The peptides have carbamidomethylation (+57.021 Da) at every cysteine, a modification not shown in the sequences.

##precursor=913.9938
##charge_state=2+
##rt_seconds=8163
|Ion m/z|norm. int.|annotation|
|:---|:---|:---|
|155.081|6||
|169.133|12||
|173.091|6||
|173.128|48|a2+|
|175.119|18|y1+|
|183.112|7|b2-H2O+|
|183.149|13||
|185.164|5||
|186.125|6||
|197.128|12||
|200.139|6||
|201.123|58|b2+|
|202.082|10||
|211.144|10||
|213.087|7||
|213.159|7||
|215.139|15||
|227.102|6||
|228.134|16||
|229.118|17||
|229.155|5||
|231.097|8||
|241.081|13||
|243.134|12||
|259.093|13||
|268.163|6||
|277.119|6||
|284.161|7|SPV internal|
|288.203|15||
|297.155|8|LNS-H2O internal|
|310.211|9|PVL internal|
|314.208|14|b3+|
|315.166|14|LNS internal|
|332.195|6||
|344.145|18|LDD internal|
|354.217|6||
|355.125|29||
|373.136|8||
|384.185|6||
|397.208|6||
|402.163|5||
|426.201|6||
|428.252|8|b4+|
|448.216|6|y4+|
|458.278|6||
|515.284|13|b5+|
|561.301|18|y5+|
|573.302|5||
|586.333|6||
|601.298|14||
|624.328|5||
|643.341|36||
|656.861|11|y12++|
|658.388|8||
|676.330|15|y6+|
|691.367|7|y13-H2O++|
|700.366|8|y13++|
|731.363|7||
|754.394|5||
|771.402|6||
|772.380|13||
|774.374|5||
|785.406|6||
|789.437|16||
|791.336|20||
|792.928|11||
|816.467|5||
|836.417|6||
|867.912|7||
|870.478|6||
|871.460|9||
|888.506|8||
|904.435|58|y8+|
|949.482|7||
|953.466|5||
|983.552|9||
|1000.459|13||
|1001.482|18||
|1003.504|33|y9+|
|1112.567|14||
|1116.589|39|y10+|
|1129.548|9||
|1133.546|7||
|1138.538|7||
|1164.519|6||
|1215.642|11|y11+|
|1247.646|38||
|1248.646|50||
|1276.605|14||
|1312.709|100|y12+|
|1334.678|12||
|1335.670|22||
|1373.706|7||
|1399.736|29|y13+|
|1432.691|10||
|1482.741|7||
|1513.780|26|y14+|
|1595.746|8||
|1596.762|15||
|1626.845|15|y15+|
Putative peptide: TVLNSPVLVLDDLGSER - confident, 99%
Theoretical neutral mass: 1825.9785 Da; Precursor mass error: -3.0 ppm; Share of listed intensity explained: 43%; Cleavages seen: 12 of 16; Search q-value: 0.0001; From protein: DNA replication protein DnaC (dnaC, O67056); Location: 138-154; Organism: Aquifex aeolicus; Order not fixed by the main ion series: T1-V2, L10-D11, G14-E16
Further peaks fit a co-eluting peptide: EENVGDFTLHYGVFEEVEPEELR [z=3] - b2+ 259.093, y2+ 288.203, b3+ 373.136, y5+ 643.341, y6+ 772.380, y10+ 1276.605, y12+ 1432.691

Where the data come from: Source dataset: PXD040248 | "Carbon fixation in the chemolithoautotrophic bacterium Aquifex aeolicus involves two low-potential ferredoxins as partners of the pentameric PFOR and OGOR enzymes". The sample analysed here came from Aquifex aeolicus. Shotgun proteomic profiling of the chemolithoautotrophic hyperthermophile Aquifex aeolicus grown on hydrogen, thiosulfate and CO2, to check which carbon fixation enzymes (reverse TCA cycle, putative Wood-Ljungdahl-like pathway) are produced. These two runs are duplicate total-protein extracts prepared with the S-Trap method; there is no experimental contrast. Digestion protease: trypsin. Spectra were acquired by HCD fragmentation; the instrument was Q Exactive.